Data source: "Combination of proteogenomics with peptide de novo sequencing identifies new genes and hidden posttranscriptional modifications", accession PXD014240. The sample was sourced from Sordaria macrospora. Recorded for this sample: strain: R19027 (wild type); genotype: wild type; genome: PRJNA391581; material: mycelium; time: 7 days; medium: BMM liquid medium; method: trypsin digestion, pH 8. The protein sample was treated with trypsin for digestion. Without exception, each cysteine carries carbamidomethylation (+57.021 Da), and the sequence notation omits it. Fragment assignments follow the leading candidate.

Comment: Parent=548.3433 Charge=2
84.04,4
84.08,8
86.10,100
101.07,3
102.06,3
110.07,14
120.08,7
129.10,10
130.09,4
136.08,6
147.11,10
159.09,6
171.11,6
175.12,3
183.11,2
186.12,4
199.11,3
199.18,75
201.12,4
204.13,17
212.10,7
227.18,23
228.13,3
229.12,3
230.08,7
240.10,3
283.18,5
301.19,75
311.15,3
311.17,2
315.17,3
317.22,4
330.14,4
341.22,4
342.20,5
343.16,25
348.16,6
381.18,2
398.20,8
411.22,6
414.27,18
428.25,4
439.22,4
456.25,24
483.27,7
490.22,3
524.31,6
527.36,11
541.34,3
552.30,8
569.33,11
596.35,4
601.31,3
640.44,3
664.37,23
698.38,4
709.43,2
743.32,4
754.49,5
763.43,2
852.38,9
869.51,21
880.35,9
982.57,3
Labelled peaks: y1 (147.11), y2 (204.13), y3 (301.19), y4 (414.27), y5 (527.36), y6 (640.44), y7 (754.49), y8 (869.51), b2 (227.18), b3 (342.20), b4 (456.25), b5 (569.33), y1-H2O (129.10), y1-NH3 (130.09), y2-H2O (186.12), y3-H2O (283.18), b4-NH3 (439.22), b5-NH3 (552.30), a2 (199.18), a4 (428.25), a5 (541.34), internal-ID-CO (201.12), internal-NI (228.13), internal-ID (229.12), internal-DN (230.08), internal-NII (341.22), internal-IDN (343.16), Imm-K-NH3 (84.08), Imm-L/I (86.10)
Putative peptide: LIDNIILPGK [near certain, 99%]
Chemical formula: C51H90N12O14
Theoretical neutral mass: 1094.6699 Da
Precursor mass error: +1.9 ppm
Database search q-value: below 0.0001
Source protein: Pantoate--beta-alanine ligase (SMACR_03747, A0A8S8ZKS7)
Protein's organism: Sordaria macrospora